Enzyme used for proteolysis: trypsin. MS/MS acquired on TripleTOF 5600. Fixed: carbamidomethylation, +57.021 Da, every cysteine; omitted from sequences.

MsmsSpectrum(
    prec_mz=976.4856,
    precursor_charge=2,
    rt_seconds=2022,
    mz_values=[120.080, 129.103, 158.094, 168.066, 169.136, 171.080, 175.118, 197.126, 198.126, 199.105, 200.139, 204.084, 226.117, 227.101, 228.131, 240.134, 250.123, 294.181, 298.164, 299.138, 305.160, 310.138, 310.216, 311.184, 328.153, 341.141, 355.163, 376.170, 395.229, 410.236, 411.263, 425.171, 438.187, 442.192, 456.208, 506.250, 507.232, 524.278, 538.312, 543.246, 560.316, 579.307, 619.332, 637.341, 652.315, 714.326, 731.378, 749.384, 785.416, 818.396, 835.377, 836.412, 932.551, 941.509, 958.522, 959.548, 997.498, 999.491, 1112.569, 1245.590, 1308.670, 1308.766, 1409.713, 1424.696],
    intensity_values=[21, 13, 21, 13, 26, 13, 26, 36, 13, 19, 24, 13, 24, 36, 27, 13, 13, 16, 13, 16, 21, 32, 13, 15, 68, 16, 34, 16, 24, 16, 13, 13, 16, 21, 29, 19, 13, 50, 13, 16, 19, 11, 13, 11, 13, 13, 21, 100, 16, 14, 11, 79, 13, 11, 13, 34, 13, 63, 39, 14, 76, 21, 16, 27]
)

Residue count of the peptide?
Its length is 17 residues.

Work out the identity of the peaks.
749.384 = y6 | 836.412 = y7 | 1308.670 = y11 | 328.153 = int(PET) | 999.491 = y8 | 524.278 = y4 | 1112.569 = y9 | 355.163 = int(QPE) | 310.138 = int(PET-H2O) | 456.208 = int(QPET) | 395.229 = y3 | 120.080 = imm. F | 442.192 = int(SQPE) | 731.378 = y6-H2O | 294.181 = y2 | 299.138 = b3-H2O | 543.246 = b5 | 1409.713 = y12 | 818.396 = y7-H2O | 129.103 = y1-H2O | 411.263 = int(TPVI)

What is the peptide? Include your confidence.
TSQPETPVIYSPQETFK
Est. probability: 99%

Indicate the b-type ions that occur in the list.
b5.

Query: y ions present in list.
y2, y3, y4, y6, y7, y8, y9, y11 and y12.

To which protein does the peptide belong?
Transketolase like 1 (TKTL1, G1SE97), residues 446 to 462.

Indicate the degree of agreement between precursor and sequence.
Theoretical m/z 976.4860; mass error -0.4 ppm.